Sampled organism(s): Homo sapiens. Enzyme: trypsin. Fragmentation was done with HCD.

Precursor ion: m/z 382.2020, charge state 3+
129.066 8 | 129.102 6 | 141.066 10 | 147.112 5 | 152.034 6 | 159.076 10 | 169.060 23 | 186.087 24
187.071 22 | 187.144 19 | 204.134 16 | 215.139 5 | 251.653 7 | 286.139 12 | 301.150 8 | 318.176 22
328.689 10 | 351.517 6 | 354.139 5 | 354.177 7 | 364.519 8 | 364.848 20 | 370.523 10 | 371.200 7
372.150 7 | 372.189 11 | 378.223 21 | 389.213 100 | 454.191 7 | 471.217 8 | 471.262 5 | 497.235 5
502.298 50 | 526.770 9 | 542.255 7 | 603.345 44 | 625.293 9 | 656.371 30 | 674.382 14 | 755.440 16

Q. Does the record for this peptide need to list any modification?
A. No reportable modification.

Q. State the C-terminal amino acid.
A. Lysine, symbol K.

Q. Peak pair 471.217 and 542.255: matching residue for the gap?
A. Taking the difference yields 71.038, in agreement with alanine (A), residue mass 71.037.

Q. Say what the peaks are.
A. y_1 (147.112), y_2 (204.134), y_3 (318.176), y_4 (389.213), y_5 (502.298), y_5²⁺ (251.653), y_6 (603.345), y_7 (674.382), b_2 (186.087), b_4 (372.150), b_5 (471.217), b_6 (542.255), y_1-H2O (129.102), y_3-NH3 (301.150), y_4-H2O (371.200), y_4-NH3 (372.189), y_7-H2O (656.371), y_7-H2O²⁺ (328.689), y_8-H2O (755.440), y_8-H2O²⁺ (378.223), b_2-NH3 (169.060), b_4-H2O (354.139), b_5-NH3 (454.191), b_7-H2O (625.293), int GE-CO (159.076), int GE (187.071), int TI-CO (187.144), int TI (215.139), int GEV (286.139)

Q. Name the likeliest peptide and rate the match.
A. GQGEVATIANGK
Est. probability: 0.99

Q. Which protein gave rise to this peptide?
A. C-Jun-amino-terminal kinase-interacting protein 3 (MAPK8IP3, Q9UPT6), residues 874 to 885.